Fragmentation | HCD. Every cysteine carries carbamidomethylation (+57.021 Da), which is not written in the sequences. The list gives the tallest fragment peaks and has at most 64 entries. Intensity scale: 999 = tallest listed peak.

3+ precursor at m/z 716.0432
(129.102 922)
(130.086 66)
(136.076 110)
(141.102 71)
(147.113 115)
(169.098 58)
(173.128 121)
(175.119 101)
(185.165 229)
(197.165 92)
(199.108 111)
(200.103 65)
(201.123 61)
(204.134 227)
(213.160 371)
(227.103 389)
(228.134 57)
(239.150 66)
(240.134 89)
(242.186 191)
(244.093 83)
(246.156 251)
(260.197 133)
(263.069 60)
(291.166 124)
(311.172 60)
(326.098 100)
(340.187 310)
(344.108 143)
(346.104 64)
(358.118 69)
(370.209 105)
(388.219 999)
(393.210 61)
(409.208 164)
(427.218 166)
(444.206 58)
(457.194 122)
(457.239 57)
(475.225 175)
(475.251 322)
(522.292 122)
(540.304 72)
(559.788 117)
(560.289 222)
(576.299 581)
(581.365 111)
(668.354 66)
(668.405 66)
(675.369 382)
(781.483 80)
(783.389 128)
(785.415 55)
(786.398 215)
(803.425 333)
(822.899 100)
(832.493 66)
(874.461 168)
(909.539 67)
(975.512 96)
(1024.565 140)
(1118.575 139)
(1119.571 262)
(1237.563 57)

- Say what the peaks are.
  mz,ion
147.11,y1+
204.13,y2+
291.17,y3+
388.22,y4+
475.25,y5+
576.30,y6+
675.37,y7+
803.43,y8+
874.46,y9+
975.51,y10+
1237.56,y12+
242.19,b2+
581.37,b5+
668.41,b6+
781.48,b7+
909.54,b8+
1024.57,b9+
129.10,y1-H2O+
130.09,y1-NH3+
370.21,y4-H2O+
457.24,y5-H2O+
785.42,y8-H2O+
786.40,y8-NH3+
393.21,y8-H2O++
173.13,internal IS-CO
199.11,internal PE-CO
200.10,internal AQ
201.12,internal IS
227.10,internal PE
228.13,internal QV
244.09,internal QD
263.07,internal DM[Oxidation]
340.19,internal IPE
427.22,internal PEIS
444.21,internal SIQD
540.30,internal PEISI

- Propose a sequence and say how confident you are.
  KIPEISIQDM[Oxidation]TAQVTSPSGK
Conf.: 99%